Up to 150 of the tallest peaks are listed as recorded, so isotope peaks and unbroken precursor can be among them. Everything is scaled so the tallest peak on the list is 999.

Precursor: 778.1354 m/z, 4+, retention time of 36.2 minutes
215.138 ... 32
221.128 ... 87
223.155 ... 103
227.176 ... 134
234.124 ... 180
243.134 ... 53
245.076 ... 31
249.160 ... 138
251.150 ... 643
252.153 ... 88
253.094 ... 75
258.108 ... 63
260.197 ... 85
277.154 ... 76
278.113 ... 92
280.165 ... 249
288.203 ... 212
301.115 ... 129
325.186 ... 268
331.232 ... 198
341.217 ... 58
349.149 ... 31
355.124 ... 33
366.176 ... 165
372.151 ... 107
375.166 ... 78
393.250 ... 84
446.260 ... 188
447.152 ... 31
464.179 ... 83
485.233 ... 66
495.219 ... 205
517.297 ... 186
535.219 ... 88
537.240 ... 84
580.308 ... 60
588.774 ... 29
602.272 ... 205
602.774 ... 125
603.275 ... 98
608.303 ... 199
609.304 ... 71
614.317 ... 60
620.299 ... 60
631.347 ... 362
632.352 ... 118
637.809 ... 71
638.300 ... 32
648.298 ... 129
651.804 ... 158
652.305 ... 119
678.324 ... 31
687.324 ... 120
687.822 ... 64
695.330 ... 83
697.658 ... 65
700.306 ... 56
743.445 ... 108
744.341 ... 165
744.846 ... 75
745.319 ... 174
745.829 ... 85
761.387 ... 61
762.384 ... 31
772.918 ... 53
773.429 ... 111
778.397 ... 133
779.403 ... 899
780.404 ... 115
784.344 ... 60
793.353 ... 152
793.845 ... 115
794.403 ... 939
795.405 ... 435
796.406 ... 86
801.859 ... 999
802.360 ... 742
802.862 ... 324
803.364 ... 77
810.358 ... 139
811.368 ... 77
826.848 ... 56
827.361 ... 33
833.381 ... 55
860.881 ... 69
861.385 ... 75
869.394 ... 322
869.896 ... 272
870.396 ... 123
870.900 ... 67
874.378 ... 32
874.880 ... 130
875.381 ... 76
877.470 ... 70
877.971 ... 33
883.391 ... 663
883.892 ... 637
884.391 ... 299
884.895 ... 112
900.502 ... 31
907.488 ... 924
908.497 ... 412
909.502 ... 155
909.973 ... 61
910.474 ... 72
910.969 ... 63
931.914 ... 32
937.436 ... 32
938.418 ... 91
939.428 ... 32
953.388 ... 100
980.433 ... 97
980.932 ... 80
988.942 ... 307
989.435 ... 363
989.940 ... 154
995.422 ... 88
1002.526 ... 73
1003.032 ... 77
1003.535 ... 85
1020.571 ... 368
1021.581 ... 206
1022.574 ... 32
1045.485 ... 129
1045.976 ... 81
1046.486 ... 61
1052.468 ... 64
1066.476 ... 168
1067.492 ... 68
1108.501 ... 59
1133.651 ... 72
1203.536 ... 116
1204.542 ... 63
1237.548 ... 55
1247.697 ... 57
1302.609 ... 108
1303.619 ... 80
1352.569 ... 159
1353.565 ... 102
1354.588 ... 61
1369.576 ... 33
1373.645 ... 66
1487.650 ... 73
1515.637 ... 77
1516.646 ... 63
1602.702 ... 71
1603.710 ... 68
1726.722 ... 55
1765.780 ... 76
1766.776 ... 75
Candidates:
* LHDELSDQQHVANDYPNLLLYNADALK - secure
Molecular formula: C137H209N37O46 | Mass error: -0.9 ppm | Backbone bonds with an ion: 23 of 26 | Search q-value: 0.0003 | Source protein: Ubiquitin carboxyl-terminal hydrolase 7 (UBP7, P40453) | Position in protein: 715-741 | Observed mass: 3108.512 Da | Order not shown by the fragments: L1-H2, Y21-N22, L26-K27
Peak annotations: 215.138 (internal EL-CO); 223.155 (a2); 227.176 (internal LL); 243.134 (internal EL); 245.076 (internal DE); 249.160 (internal LY-CO); 251.150 (b2); 252.153 (b2 iso1); 253.094 (internal HD); 258.108 (internal ADA); 260.197 (y2); 277.154 (internal LY); 278.113 (internal YN); 301.115 (internal AND); 325.186 (internal PNL); 331.232 (y3); 341.217 (internal NLL); 349.149 (internal YNA); 366.176 (b3); 372.151 (internal DQQ); 375.166 (internal YPN); 446.260 (y4); 464.179 (internal ANDY); 495.219 (b4); 517.297 (y5); 580.308 (a5); 602.272 (b10++); 602.774 (b10++ iso1); 603.275 (b10++ iso2); 608.303 (b5); 609.304 (b5 iso1); 614.317 (y6-NH3); 651.804 (b11++); 652.305 (b11++ iso1); 678.324 (b12-H2O++); 687.324 (b12++); 687.822 (b12++ iso1); 695.330 (b6); 744.341 (b13++); 744.846 (b13++ iso1); 793.353 (b14-NH3++); 794.403 (y7); 795.405 (y7 iso1); 796.406 (y7 iso2); 801.859 (b14++); 802.360 (b14++ iso1); 802.862 (b14++ iso2); 803.364 (b14++ iso3); 810.358 (b7); 811.368 (b7 iso1); 874.378 (b15-H2O++); 874.880 (b15-NH3++); 875.381 (b15-NH3++ iso1); 883.391 (b15++); 883.892 (b15++ iso1); 884.391 (b15++ iso2); 884.895 (b15++ iso3); 907.488 (y8); 908.497 (y8 iso1); 909.502 (y8 iso2); 931.914 (b16++); 938.418 (b8); 939.428 (b8 iso1); 980.433 (b17-NH3++); 980.932 (b17-NH3++ iso1); 988.942 (b17++); 989.435 (b17++ iso1); 989.940 (b17++ iso2); 1020.571 (y9); 1021.581 (y9 iso1); 1045.485 (b18++); 1066.476 (b9); 1133.651 (y10); 1203.536 (b10); 1204.542 (b10 iso1); 1247.697 (y11); 1302.609 (b11); 1303.619 (b11 iso1); 1373.645 (b12); 1602.702 (b14); 1603.710 (b14 iso1); 1765.780 (b15); 1766.776 (b15 iso1)

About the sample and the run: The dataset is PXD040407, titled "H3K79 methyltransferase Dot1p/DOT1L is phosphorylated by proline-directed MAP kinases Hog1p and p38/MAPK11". The sample under study is from Saccharomyces cerevisiae. Experimental condition: material: purified Dot1p protein (gel band). Proteolysis: trypsin. The peptides were measured on Q Exactive HF.